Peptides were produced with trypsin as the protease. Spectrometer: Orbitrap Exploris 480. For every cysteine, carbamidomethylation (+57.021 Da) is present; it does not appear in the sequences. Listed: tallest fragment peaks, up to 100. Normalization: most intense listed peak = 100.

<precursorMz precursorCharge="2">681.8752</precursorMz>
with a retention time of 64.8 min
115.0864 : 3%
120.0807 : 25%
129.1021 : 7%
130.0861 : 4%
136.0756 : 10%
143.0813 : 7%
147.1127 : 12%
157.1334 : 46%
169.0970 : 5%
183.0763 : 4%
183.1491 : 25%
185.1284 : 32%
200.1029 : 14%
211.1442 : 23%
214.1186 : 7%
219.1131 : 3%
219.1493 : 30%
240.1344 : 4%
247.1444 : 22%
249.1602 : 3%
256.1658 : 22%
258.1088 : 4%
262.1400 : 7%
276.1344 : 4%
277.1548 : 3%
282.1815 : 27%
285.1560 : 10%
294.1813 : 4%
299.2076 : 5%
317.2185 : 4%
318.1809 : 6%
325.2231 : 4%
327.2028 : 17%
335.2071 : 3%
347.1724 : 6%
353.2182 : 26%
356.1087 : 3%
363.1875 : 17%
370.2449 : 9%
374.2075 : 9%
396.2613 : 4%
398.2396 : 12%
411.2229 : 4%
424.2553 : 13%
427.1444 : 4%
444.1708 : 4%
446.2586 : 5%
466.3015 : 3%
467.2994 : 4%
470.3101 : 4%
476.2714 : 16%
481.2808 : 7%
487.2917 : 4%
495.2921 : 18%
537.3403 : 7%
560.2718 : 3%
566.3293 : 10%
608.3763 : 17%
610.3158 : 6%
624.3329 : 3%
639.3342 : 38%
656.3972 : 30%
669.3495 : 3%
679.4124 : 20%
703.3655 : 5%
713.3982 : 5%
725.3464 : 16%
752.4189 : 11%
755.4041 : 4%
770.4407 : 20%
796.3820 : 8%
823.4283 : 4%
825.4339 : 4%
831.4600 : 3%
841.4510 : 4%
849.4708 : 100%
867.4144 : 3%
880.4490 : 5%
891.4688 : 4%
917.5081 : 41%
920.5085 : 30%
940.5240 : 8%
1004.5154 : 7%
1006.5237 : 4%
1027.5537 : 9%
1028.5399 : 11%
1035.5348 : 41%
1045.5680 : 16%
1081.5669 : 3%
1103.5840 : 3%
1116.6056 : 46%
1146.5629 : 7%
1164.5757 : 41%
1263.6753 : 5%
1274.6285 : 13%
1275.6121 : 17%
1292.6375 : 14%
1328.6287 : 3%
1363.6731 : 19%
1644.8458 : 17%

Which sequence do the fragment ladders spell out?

At charge 2+, a precursor m/z of 681.8752 gives a neutral mass of 1361.736 Da.

y series read C-terminus first; origin at water plus a proton (19.018):
y1 147.1127: +128.0949 = K
y3 317.2185: +170.1058 = a gap that may be A + V, or G + L/I (this step gives no order)
y4 446.2586: +129.0401 = E
y6 656.3972: +210.1386 = a gap that may be L/I + P (this step gives no order)
y7 770.4407: +114.0435 = N
y8 917.5081: +147.0674 = F
y9 1045.5680: +128.0599 = Q
y10 1116.6056: +71.0376 = A
y11 1263.6753: +147.0697 = F
Beyond the last y ion, up to the whole peptide (MH+): 99.07 = V

Stepping through the b ions from the N-terminus, beginning from a proton (1.007):
b2 247.1444: +246.1371 = a gap that may be F + V (this step gives no order)
b3 318.1809: +71.0365 = A

Reading, N- to C-terminus: VFAQFN[gap 210.1386]E[gap 170.1058]K (unresolved stretches are given as masses).

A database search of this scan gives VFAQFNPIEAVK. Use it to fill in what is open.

210.1386: PI, 210.137 by calculation
170.1058: AV, 170.106 by calculation
Calculated mass 1361.734 Da; observed 1361.736 Da.

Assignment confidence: 99%
Fragment assignments: 120.0807 -> Imm-F | 129.1021 -> y1-H2O | 130.0861 -> y1-NH3 | 147.1127 -> y1 | 219.1493 -> a2 | 247.1444 -> b2 | 299.2076 -> y3-H2O | 317.2185 -> y3 | 318.1809 -> b3 | 347.1724 -> FAQ internal | 411.2229 -> PIEA internal | 446.2586 -> y4 | 656.3972 -> y6 | 770.4407 -> y7 | 917.5081 -> y8 | 1027.5537 -> y9-H2O | 1045.5680 -> y9 | 1116.6056 -> y10 | 1263.6753 -> y11